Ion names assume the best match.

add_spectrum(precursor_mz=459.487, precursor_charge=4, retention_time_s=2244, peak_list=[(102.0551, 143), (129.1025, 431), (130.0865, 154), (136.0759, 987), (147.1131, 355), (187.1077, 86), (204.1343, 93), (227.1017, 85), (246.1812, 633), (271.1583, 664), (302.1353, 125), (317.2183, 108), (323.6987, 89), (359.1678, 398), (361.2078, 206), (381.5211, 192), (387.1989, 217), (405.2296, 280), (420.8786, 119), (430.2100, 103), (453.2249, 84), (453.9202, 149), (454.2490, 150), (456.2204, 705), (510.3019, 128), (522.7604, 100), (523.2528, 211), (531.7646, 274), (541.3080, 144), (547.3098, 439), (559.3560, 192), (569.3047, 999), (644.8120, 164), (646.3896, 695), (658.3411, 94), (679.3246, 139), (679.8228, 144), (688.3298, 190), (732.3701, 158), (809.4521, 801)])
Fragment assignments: 147.1131 -> y1, 246.1812 -> y2, 361.2078 -> y3, 547.3098 -> y5, 531.7646 -> b8(2+), 644.8120 -> b10(2+), 430.2100 -> b10(3+), 688.3298 -> b11(2+), 129.1025 -> y1-H2O, 130.0865 -> y1-NH3, 658.3411 -> y6-H2O, 522.7604 -> b8-H2O(2+), 523.2528 -> b8-NH3(2+), 679.3246 -> b11-H2O(2+), 302.1353 -> int SVD, 102.0551 -> imm E, 679.8228 -> b11-H2O(2+) isotope
Suggested sequence: KREEFKDEPESVDVK - 0.90
Mods: none
Chemical formula: C79H127N21O29
Monoisotopic mass: 1833.9109 Da
Explained intensity: 34%
Order not fixed by the main ion series: K1-E8, P9-E10
Another precursor seems to contribute: SRDPIYSNKLGK, 3+, precursor 459.92. Ions: 204.1343 -> y2, 317.2183 -> y3, 359.1678 -> b3, 456.2204 -> b4, 559.3560 -> y5, 569.3047 -> b5, 646.3896 -> y6, 732.3701 -> b6, 809.4521 -> y7

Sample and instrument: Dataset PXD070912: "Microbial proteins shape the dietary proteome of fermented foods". Conditions of this sample: material: tempeh; extract: SDS lysate, S-Trap tryptic peptides. Cleavage enzyme: trypsin. Acquisition: HCD on Orbitrap Exploris 480.